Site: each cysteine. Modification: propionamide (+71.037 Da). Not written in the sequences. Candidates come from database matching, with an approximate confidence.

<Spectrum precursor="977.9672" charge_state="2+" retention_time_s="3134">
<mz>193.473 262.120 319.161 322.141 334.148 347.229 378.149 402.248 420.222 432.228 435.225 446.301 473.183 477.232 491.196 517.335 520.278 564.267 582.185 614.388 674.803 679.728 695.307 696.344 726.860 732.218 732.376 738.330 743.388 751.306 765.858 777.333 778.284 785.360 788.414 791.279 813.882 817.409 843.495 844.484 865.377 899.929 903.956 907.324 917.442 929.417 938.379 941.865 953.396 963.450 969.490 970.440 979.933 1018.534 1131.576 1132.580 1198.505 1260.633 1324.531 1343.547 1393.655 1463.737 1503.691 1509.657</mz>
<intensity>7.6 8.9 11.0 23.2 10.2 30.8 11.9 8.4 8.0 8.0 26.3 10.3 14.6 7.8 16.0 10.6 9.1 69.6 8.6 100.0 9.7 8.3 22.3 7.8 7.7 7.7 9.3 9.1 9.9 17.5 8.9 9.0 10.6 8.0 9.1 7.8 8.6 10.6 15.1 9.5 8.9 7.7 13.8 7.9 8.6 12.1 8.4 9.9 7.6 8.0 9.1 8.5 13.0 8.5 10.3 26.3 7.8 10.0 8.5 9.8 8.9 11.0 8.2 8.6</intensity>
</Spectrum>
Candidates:
- SAYIEMENCTQPAVVTK, probability 99%
Modified residues: only the fixed ones; Calculated monoisotopic mass: 1953.9176 Da; Bond coverage: 10 of 16; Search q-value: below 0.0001; Precursor neutral mass: 1953.920 Da; Specificity: one end was not made by the enzyme
What each peak is: 614.39 [y6]; 564.27 [b5]; 347.23 [y3]; 435.23 [b4]; 322.14 [b3]; 695.31 [b6]; 843.50 [y8]; 517.34 [y5]; 817.41 [y14++]; 1131.58 [y10]; 446.30 [y4]; 1260.63 [y11]; 1324.53 [b11-NH3]; 1503.69 [y13-NH3]; 477.23 [internal AYIE]; 696.34 [y12++]

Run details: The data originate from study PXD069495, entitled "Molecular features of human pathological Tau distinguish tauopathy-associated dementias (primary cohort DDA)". Origin (species): Homo sapiens. Conditions of this sample: material: cerebral cortex; clinical group: chronic traumatic encephalopathy; extract: sarkosyl-insoluble fraction. Cleaved with trypsin. What were the spectra measured on? timsTOF Pro.